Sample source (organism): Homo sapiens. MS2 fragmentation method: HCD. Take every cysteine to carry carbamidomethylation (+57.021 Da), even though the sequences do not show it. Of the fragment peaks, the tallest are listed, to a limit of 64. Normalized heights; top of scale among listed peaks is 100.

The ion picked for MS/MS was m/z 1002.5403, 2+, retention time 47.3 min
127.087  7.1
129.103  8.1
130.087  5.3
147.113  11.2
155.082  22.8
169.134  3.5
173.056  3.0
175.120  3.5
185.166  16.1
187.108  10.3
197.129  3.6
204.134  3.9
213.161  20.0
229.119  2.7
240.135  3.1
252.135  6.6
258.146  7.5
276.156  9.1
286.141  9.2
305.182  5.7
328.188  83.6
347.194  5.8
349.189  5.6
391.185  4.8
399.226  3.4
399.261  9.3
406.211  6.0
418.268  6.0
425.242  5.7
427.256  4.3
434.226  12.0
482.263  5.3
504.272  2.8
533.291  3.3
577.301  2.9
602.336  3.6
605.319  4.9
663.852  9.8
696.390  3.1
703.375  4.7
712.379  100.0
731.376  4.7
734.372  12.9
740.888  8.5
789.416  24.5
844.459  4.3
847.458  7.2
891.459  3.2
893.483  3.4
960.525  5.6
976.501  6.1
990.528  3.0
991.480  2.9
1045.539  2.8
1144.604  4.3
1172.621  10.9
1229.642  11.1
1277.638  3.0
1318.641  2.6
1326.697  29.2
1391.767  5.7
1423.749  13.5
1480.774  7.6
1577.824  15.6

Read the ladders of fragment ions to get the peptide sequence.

The 2+ precursor ion, m/z 1002.5403, has neutral mass 2003.066 Da.

y series, read from the C-terminus, beginning at water plus a proton (19.018):
y1 147.113: +128.095 = K
y2 276.156: +129.043 = E
y3 347.194: +71.038 = A
y4 434.226: +87.032 = S
y5 533.291: +99.065 = V
y7 734.372: +201.081 = a gap, perhaps N + S
y8 847.458: +113.086 = L/I
y9 976.501: +129.043 = E
y11 1172.621: +196.120 = a gap, perhaps P + V
y12 1229.642: +57.021 = G
y13 1326.697: +97.055 = P
y14 1423.749: +97.052 = P
y15 1480.774: +57.025 = G
y16 1577.824: +97.050 = P
Between the last y ion and the whole peptide (MH+): 426.25 = residues left unassigned

b ladder as read from the N-terminus, with a proton (1.007) as the base:
b2 213.161: +212.154 = a gap, perhaps L/I + V
b3 328.188: +115.027 = D
b4 427.256: +99.068 = V

So far the sequence reads [gap 212.154]DVPGPPG[gap 196.120]EL[gap 201.081]VSAEK, with masses in place of the unread parts. Leu and Ile weigh the same, so both are written L.

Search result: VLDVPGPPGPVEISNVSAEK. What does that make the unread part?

212.154: VL, 212.152 by calculation
196.120: PV, 196.121 by calculation
201.081: SN, 201.075 by calculation
Peptide mass: 2003.058 Da (calculated).

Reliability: 0.99
Fragment ions:
int. PG-CO 127.087
y1-H2O 129.103
y1-NH3 130.087
y1 147.113
int. PG 155.082
int. VP-CO 169.134
a2 185.166
int. VP 197.129
b2 213.161
int. LD 229.119
int. PGP 252.135
y2-H2O 258.146
y2 276.156
b3 328.188
y3 347.194
int. PGPP 349.189
a4 399.261
int. PGPPG 406.211
int. LDVP 425.242
b4 427.256
y4 434.226
y5 533.291
int. PPGPVE 577.301
y13++ 663.852
y14-H2O++ 703.375
y14++ 712.379
y7 734.372
y15++ 740.888
y16++ 789.416
y8 847.458
y9 976.501
y11 1172.621
y12 1229.642
y13 1326.697
y14 1423.749
y15 1480.774
y16 1577.824
Likely co-fragmented peptide: VSAQDLPHIENGGVAVLTGK, charge 2, m/z 1003.04; its peaks: b2 187.108, y2 204.134, y3 305.182, y4 418.268, b13 1318.641, y14 1391.767